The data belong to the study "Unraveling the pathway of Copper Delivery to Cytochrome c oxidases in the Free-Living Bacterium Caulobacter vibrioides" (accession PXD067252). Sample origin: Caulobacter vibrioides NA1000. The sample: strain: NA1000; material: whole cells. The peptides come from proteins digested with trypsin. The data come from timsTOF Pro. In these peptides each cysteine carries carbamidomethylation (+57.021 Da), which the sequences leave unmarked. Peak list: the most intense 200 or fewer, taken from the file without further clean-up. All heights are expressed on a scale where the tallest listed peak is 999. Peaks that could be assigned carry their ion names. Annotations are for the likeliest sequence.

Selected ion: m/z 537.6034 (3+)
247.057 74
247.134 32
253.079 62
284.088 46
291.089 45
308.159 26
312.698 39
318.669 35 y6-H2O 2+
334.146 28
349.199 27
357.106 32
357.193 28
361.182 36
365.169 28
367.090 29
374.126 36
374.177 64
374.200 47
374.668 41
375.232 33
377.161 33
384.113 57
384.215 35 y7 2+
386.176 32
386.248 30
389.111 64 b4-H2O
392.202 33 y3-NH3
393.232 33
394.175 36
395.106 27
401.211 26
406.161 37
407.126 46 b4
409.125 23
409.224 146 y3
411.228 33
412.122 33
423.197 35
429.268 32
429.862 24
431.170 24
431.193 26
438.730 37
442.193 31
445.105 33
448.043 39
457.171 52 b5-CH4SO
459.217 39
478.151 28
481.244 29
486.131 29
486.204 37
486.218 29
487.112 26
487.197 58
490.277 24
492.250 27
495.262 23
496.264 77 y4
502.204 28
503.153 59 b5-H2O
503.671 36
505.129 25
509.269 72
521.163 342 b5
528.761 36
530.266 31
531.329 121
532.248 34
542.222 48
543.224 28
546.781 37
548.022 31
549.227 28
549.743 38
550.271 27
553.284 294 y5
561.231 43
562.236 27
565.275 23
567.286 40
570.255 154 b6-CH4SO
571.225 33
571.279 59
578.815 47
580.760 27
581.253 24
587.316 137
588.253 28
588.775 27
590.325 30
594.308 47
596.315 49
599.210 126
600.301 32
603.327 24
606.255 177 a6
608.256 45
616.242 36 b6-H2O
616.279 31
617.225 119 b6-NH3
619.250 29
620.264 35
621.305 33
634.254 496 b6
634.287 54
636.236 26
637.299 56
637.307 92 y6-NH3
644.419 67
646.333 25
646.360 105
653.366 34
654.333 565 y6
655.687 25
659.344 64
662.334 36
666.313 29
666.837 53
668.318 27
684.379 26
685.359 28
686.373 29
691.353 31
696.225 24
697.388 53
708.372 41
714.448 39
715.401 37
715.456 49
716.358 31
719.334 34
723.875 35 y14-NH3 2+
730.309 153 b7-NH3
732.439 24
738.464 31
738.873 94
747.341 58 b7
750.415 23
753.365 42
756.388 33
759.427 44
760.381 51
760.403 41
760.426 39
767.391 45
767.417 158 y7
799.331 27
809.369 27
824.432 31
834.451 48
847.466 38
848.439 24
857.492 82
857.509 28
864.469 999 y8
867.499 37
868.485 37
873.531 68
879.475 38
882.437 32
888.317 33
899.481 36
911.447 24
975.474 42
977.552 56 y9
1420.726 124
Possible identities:
#1 M(+15.99)SGDNILPITGSPHR (high)
Mods: oxidation on M1 | Calculated mass: 1609.7882 Da | Intensity explained: 43% | Bonds covered: 9 of 14 | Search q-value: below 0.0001 | Organism: Caulobacter vibrioides | Precursor neutral mass: 1609.788 Da